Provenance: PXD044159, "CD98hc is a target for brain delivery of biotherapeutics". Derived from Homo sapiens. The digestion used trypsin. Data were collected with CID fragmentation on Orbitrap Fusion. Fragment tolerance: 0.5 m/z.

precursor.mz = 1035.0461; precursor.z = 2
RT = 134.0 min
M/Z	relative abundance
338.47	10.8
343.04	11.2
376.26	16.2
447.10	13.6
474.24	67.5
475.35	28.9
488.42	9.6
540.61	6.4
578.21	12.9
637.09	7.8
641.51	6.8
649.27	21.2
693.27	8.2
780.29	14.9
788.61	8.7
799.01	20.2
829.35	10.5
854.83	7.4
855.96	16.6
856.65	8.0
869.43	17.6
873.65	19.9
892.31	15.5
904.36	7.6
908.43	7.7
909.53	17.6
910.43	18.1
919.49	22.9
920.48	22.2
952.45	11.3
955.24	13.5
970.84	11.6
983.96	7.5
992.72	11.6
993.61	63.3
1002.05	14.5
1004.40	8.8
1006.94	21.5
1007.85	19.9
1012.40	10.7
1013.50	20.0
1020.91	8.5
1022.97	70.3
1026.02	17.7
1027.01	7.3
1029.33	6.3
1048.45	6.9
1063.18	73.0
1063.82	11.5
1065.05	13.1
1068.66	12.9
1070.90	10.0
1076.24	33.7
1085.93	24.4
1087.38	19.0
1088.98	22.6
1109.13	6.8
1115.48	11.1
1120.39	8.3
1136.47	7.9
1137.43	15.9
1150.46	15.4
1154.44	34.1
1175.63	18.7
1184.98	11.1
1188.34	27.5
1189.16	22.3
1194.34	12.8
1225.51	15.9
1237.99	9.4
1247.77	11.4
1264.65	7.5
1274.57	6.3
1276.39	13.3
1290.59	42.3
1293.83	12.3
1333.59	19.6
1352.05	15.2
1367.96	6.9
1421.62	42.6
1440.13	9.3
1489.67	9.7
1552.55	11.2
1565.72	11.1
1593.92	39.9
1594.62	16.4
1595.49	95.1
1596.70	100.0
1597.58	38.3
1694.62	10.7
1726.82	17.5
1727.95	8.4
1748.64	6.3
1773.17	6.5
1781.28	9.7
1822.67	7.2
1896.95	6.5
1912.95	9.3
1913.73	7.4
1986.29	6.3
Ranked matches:
#1 [+229.1629]-LMPFSNQLEMGSEK[+229.1629]	99%
Molecular formula: C85[13C]8H151N19[15N]2O27S2; Mass error: +1.8 ppm; Bond coverage: 8 of 13; Protein's organism: Homo sapiens; Measured neutral mass: 2068.078 Da
Annotation:
1595.49	y12
474.24	b2
475.35	b2 13C
919.49	b6
649.27	y4
1333.59	y10-18
1026.02	prec-18^2
909.53	y6
1726.82	y13
376.26	y1
892.31	y6-17
1150.46	y8
780.29	y5
343.04	b1
1004.40	y7-18
1727.95	y13 13C
1264.65	y9
854.83	y13-18^2
1029.33	b7-18